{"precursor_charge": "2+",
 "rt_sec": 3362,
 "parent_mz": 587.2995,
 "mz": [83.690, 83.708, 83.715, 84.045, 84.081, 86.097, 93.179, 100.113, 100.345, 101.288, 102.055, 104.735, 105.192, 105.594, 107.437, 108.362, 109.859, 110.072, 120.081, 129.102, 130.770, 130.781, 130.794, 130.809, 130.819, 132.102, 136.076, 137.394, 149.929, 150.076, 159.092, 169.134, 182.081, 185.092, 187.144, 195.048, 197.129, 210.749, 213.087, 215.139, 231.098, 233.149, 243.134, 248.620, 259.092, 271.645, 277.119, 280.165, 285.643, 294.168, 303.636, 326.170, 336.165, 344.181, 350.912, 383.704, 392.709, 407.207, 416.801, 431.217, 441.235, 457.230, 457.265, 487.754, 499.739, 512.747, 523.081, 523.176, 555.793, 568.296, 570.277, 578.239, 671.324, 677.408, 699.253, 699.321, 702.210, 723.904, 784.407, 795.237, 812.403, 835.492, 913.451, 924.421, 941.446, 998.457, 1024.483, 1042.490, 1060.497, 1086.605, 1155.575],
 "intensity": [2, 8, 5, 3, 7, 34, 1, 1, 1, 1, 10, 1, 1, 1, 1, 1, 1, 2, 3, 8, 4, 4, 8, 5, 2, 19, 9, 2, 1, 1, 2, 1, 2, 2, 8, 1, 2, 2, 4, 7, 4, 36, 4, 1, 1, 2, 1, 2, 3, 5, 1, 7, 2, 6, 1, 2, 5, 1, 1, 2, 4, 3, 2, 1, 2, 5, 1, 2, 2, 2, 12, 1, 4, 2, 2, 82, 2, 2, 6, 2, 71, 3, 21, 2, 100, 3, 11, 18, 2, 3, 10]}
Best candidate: RHFEELETI 99%
Mods: none
Formula: C52H80N14O17
Precursor error: +1.6 ppm
Explained intensity: 74%
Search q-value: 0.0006
Neutral mass: 1172.584 Da
Residues the ladder does not order: R1-H2
Explained peaks:
84.045 Imm-E-18
86.097 Imm-L/I
102.055 Imm-E
110.072 Imm-H
120.081 Imm-F
132.102 y1
213.087 internal ET-18
215.139 y2-18
231.098 internal ET
233.149 y2
243.134 internal EL
259.092 internal EE
277.119 internal FE
285.643 b4^2+
294.168 b2
344.181 y3-18
441.235 b3
457.265 y4-18
512.747 b8-18^2+
570.277 b4
671.324 a5
699.321 b5
784.407 a6
812.403 b6
913.451 a7
924.421 b7-17
941.446 b7
1024.483 b8-18
1042.490 b8

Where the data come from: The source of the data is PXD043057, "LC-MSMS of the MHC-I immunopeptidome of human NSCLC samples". Organism(s): Homo sapiens. Conditions of this sample: material: lung tumor tissue; clinical group: non-small cell lung carcinoma; extract: MHC class I immunoprecipitation (W6/32), eluted peptides. Digestion protocol: none (no protease). Data acquired on orbitrap.